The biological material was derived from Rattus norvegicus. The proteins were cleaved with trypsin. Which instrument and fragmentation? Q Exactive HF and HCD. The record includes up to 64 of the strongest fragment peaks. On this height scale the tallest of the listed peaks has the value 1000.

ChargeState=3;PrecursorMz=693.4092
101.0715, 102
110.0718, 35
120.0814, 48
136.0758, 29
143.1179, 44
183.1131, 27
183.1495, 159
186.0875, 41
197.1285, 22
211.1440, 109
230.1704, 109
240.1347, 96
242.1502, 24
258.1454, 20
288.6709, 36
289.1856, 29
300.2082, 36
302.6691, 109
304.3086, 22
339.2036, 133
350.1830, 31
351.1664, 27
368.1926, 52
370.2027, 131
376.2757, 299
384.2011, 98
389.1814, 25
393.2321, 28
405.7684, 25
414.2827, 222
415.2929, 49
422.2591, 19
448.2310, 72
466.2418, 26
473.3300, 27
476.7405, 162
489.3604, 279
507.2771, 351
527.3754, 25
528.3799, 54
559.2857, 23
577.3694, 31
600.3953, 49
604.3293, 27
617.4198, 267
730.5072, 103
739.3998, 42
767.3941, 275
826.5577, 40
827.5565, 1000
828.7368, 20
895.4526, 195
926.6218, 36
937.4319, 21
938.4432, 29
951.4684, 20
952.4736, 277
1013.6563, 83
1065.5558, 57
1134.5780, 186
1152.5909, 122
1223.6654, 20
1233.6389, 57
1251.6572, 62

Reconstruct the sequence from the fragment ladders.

The neutral mass of the precursor (m/z 693.4092, 3+) is 2077.206 Da.

Take water plus a proton (19.018) as the start and read the y series from the C-terminus:
y1 376.2757: +357.2579 = K(+229.16)
y2 489.3604: +113.0847 = L/I
y3 617.4198: +128.0594 = Q
y4 730.5072: +113.0874 = L/I
y5 827.5565: +97.0493 = P
y6 926.6218: +99.0653 = V
y7 1013.6563: +87.0345 = S
Step from the final y ion to the whole peptide (MH+): 1064.56 = a gap of unknown composition

Reading the b ions from the N-terminus, with a proton (1.007) as the start:
b1 393.2321: +392.2248 = Y with the terminal +229.16
b2 507.2771: +114.0450 = N
b3 604.3293: +97.0522 = P
b4 767.3941: +163.0648 = Y
b5 895.4526: +128.0585 = Q
b6 952.4736: +57.0210 = G
b7 1065.5558: +113.0822 = L/I
b8 1152.5909: +87.0351 = S
b9 1251.6572: +99.0663 = V

The sequence assigned to this spectrum is [TMT6plex]-YNPYQGISVPLQLK[TMT6plex], and its computed mass is 2077.198 Da. Telling L from I takes more than these masses.

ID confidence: 99%
Fragment ions:
827.56: y5
507.28: b2
376.28: y1
489.36: y2
952.47: b6
767.39: b4
617.42: y3
414.28: y5 2+
895.45: b5
1134.58: b8-H2O
183.15: internal-PL-CO
339.20: internal-PLQ
1152.59: b8
211.14: internal-PL
230.17: tag ion
730.51: y4
101.07: immonium Q
240.13: internal-GIS-H2O
1013.66: y7
1251.66: b9
1233.64: b9-H2O
1065.56: b7
600.40: y3-NH3
739.40: a4
186.09: internal-QG
926.62: y6
136.08: immonium Y
393.23: b1
604.33: b3
405.77: y5-NH3 2+
389.18: internal-PYQ
242.15: internal-LQ
559.29: internal-PYQGI
197.13: internal-VP
258.15: internal-GIS
1223.67: a9